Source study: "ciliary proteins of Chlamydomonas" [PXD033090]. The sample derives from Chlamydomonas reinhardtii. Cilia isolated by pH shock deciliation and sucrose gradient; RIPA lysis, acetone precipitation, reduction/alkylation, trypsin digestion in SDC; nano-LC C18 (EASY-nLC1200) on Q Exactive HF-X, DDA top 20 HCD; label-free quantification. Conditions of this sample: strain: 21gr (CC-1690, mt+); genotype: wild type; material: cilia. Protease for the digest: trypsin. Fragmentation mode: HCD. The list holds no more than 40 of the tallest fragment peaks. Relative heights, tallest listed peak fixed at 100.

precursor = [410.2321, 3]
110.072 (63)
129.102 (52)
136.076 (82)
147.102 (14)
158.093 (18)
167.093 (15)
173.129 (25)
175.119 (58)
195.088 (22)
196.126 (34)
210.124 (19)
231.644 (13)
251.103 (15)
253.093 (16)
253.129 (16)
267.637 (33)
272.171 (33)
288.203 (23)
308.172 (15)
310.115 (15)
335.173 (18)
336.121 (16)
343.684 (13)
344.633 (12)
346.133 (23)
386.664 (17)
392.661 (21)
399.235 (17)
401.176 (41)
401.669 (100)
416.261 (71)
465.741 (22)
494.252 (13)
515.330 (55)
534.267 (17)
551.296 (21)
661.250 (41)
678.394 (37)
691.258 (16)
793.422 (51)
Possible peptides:
1. KLGHDYVQLR (confidence 99%)
PTMs: none | Elemental formula: C55H89N17O15 | Theoretical neutral mass: 1227.6724 Da | Precursor error: +1.7 ppm | Intensity explained: 57% | Bond coverage: 8 of 9 | Protein's organism: Chlamydomonas reinhardtii | Neutral mass: 1227.674 Da
Interpreted peaks: 110.072 = imm. H; 136.076 = imm. Y; 158.093 = y1-NH3; 167.093 = int. GH-CO; 175.119 = y1; 195.088 = int. GH; 210.124 = b4-NH3++; 253.093 = int. HD; 267.637 = b5-NH3++; 288.203 = y2; 308.172 = int. LGH; 310.115 = int. GHD; 399.235 = y3-NH3; 416.261 = y3; 465.741 = y7++; 494.252 = y8++; 515.330 = y4; 534.267 = b5-NH3; 551.296 = b5; 678.394 = y5; 793.422 = y6